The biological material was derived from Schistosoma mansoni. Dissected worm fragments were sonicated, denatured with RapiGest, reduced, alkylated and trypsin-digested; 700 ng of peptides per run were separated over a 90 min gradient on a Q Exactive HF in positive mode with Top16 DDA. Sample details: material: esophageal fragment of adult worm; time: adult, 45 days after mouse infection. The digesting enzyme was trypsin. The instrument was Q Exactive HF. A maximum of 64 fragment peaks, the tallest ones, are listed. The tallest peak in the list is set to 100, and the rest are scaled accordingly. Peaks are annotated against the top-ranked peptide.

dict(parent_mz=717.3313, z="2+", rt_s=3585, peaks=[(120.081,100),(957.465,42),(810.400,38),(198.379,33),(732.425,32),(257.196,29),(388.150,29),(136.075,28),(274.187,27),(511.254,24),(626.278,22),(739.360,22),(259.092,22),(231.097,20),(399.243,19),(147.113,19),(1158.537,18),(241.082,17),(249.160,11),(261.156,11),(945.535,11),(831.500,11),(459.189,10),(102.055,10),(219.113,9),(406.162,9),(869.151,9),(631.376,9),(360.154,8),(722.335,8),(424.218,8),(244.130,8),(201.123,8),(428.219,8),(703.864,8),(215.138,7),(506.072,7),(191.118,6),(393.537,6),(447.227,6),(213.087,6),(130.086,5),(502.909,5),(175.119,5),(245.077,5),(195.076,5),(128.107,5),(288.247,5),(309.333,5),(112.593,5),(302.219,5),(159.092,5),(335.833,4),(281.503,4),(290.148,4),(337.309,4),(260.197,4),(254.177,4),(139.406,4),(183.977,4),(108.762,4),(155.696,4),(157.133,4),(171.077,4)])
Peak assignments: 120.081 imm(F), 957.465 y8, 810.400 y7, 388.150 b3-H2O, 136.075 imm(Y), 511.254 y4, 626.278 y5, 739.360 y6, 259.092 b2, 231.097 a2, 147.113 y1, 1158.537 y10-NH3, 241.082 b2-H2O, 261.156 y2, 459.189 b4-H2O, 102.055 a1, 219.113 int. FA, 406.162 b3, 722.335 y6-NH3, 424.218 y3, 244.130 y2-NH3, 191.118 int. FA-CO, 447.227 int. FAID, 130.086 y1-NH3, 290.148 int. AFA
Call: EEFAFAIDSYNK
Conf.: almost certain
Alternative assignments: none found
Monoisotopic mass: 1432.6511 Da; Mass error: -2.1 ppm; Explained intensity: 59%; Cleavages seen: 10 of 11; Stretches of unproven order: none